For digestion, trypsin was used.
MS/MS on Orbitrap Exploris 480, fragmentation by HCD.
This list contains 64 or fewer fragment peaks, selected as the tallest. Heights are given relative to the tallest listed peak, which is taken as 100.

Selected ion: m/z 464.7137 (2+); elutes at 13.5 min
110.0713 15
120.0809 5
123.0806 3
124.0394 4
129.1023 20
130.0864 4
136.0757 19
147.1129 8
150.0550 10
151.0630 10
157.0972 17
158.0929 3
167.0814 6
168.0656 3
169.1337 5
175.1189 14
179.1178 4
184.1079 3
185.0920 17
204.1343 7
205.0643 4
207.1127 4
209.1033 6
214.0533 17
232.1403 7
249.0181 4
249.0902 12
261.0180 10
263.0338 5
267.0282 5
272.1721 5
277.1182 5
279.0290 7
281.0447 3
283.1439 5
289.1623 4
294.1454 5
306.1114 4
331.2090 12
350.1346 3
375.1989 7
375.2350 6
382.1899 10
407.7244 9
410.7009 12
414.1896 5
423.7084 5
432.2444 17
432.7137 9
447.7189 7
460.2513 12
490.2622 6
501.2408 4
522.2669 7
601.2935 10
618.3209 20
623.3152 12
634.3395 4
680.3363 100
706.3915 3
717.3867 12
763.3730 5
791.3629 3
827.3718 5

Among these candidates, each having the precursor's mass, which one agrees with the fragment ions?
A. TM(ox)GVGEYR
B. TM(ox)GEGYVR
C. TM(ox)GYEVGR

C (TM(ox)GYEVGR).

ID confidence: 99%
Assignments: 680.3363 (y6); 136.0757 (imm Y); 185.0920 (b2-64); 175.1189 (y1); 623.3152 (y5); 331.2090 (y3); 249.0902 (b2); 460.2513 (y4); 382.1899 (y7-64^2); 432.7137 (parent-64^2); 232.1403 (y2); 763.3730 (y7-64); 414.1896 (y7^2); 827.3718 (y7); 306.1114 (b3); 158.0929 (y1-17); 350.1346 (internal GYE)